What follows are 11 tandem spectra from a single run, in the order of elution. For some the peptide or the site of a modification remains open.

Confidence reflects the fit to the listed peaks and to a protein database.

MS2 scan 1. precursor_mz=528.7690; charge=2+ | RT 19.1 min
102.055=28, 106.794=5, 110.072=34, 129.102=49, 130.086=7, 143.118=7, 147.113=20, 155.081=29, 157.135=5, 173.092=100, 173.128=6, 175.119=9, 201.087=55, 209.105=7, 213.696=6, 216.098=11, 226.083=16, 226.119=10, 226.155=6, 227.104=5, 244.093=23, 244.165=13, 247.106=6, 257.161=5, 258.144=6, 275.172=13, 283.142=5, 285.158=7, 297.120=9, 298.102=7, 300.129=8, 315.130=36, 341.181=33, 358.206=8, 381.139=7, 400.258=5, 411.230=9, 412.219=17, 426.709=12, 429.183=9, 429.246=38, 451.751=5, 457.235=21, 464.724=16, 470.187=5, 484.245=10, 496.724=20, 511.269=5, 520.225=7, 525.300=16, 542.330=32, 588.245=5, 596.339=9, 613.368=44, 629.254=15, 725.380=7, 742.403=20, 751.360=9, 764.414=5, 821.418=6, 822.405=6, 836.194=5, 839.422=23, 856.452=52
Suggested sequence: none found
Precursor neutral mass: 1055.523 Da

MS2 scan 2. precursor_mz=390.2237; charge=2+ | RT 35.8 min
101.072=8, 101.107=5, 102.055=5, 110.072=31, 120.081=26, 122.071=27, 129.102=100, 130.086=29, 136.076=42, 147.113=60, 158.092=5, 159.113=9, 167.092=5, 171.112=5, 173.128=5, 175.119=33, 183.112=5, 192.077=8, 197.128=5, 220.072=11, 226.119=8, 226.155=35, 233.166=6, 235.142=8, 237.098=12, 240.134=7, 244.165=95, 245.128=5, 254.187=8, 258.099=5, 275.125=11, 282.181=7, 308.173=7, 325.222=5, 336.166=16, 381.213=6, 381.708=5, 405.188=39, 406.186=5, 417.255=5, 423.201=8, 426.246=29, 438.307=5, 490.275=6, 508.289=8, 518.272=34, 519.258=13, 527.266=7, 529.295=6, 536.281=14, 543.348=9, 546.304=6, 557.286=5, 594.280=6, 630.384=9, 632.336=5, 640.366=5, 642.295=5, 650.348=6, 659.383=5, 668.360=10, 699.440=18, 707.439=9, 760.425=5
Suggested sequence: unidentified
Precursor neutral mass: 778.433 Da

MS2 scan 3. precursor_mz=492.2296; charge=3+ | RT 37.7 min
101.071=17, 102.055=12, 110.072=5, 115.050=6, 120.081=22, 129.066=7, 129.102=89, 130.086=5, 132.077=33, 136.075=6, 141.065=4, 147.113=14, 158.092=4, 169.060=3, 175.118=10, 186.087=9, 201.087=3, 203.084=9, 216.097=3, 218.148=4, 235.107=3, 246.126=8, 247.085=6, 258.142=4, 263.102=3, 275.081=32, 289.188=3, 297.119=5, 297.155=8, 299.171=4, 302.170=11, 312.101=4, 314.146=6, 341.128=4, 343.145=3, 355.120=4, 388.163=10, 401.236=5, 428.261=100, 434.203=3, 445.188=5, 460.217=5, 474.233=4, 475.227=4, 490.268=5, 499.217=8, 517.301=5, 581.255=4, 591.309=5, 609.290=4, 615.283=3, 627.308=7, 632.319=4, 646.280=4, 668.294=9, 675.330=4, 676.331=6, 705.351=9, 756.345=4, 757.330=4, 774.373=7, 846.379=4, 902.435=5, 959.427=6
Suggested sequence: no reliable match
Precursor neutral mass: 1473.667 Da

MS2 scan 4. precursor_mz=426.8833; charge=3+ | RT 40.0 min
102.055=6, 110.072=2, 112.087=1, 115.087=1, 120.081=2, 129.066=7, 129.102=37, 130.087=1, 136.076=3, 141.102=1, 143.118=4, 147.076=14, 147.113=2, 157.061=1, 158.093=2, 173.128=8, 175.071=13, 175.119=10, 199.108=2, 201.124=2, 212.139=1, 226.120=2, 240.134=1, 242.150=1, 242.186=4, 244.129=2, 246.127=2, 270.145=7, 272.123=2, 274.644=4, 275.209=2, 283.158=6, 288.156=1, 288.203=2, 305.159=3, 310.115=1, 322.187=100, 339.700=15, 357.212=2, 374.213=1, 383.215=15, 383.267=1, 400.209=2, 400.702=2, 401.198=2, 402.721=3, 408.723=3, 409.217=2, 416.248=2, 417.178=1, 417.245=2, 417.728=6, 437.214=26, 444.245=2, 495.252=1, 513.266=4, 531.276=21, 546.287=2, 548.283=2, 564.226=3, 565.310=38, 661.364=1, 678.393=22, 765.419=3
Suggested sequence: unknown
Precursor neutral mass: 1277.628 Da

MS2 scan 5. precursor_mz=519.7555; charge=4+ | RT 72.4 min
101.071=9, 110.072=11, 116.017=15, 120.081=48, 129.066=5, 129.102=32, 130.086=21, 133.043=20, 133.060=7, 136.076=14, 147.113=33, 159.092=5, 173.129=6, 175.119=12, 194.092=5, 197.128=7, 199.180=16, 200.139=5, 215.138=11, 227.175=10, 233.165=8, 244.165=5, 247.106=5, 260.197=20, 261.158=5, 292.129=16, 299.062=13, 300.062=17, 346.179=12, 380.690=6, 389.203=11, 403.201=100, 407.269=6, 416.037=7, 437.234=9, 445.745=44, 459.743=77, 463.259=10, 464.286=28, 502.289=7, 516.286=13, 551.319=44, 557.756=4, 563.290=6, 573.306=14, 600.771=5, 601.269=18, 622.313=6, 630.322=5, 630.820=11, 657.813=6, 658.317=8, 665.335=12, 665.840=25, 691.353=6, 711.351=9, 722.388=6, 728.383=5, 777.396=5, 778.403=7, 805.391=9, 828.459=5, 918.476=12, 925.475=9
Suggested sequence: unknown
Precursor neutral mass: 2074.993 Da

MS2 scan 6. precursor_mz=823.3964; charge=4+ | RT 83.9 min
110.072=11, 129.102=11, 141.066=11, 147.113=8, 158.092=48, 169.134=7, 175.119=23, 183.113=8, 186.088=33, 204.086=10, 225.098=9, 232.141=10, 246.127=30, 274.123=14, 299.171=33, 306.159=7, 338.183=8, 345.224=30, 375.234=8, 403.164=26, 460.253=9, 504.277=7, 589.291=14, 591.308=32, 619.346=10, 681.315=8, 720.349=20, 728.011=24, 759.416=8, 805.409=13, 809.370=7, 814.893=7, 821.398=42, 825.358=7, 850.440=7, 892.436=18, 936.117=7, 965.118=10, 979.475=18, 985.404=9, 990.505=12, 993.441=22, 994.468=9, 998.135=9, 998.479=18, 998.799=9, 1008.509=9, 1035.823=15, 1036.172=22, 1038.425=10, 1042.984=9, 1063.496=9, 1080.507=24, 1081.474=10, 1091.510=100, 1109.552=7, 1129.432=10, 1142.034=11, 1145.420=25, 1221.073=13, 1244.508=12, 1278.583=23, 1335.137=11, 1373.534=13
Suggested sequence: no peptide assigned
Precursor neutral mass: 3289.556 Da

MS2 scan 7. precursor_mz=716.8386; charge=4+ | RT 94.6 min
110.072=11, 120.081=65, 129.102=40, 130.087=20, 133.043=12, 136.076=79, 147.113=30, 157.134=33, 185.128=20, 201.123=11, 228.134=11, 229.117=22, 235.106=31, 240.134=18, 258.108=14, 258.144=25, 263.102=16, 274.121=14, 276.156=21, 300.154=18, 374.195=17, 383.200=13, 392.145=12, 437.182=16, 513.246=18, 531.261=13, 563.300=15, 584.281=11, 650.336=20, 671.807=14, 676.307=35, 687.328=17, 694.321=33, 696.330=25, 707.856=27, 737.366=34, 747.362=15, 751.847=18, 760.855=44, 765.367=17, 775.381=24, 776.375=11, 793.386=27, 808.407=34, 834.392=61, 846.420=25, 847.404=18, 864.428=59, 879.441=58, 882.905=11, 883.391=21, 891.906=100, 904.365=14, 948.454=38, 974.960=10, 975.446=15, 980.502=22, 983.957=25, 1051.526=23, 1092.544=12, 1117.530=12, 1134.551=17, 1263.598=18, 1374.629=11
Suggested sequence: no confident match
Precursor neutral mass: 2863.325 Da

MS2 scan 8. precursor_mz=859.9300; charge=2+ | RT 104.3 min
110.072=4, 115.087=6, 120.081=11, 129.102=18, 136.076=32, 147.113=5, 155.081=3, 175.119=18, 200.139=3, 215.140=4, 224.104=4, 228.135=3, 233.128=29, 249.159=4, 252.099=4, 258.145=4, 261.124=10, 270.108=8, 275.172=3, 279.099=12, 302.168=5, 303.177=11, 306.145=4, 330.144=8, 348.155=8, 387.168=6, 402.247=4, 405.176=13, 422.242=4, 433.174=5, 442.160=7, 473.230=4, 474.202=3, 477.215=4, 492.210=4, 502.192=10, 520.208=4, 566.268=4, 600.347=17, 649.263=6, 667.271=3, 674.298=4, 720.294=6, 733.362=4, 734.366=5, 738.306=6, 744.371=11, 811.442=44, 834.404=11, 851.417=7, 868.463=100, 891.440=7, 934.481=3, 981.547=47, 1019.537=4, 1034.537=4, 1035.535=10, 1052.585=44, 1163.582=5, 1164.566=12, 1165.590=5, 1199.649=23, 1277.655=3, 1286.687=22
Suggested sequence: no confident match
Precursor neutral mass: 1717.845 Da

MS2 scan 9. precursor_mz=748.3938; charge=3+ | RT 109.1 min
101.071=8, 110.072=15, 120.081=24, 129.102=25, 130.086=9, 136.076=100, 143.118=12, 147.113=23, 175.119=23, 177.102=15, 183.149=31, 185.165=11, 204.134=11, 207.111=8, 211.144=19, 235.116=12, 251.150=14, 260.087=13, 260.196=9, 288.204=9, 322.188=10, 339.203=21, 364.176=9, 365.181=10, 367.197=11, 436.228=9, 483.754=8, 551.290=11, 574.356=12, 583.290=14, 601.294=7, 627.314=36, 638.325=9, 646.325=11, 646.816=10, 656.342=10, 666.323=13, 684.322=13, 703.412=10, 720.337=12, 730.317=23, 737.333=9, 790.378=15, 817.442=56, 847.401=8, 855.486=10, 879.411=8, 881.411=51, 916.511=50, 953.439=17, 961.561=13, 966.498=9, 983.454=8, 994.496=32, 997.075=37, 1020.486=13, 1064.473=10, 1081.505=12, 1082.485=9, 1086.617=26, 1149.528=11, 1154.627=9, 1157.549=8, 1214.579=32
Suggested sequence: no confident match
Precursor neutral mass: 2242.160 Da

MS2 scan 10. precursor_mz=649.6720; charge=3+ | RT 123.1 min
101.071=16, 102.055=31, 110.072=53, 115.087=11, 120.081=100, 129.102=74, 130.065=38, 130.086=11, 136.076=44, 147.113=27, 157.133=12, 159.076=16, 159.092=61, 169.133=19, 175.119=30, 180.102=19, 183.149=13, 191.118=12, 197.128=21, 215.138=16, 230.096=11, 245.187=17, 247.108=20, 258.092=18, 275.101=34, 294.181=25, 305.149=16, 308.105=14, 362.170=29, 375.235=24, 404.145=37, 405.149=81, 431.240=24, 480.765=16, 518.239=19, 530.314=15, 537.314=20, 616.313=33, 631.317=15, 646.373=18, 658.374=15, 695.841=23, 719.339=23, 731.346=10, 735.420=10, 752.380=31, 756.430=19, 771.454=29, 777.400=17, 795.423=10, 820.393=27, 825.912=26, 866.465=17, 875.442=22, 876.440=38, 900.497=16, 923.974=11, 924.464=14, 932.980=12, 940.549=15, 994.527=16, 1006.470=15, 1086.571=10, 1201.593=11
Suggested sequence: unidentified
Precursor neutral mass: 1945.994 Da

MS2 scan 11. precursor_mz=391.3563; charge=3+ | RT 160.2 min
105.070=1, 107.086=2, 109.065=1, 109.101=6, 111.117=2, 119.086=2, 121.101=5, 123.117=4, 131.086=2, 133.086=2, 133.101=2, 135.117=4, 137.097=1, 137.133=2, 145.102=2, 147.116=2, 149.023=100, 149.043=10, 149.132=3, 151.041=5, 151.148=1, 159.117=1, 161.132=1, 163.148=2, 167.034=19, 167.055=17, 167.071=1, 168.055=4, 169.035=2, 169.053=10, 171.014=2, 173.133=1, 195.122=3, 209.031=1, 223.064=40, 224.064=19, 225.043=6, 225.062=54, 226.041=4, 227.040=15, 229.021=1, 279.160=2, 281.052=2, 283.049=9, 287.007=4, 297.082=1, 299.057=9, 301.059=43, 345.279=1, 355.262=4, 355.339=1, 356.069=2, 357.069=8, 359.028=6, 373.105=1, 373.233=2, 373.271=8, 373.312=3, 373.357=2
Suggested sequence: no confident match
Precursor neutral mass: 1171.047 Da

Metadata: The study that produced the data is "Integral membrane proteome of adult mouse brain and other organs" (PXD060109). Species sampled: Mus musculus. Sample details: genotype: wild type; material: kidney; extract: integral membrane fraction (carbonate-extracted); time: adult. The proteins underwent trypsin digestion.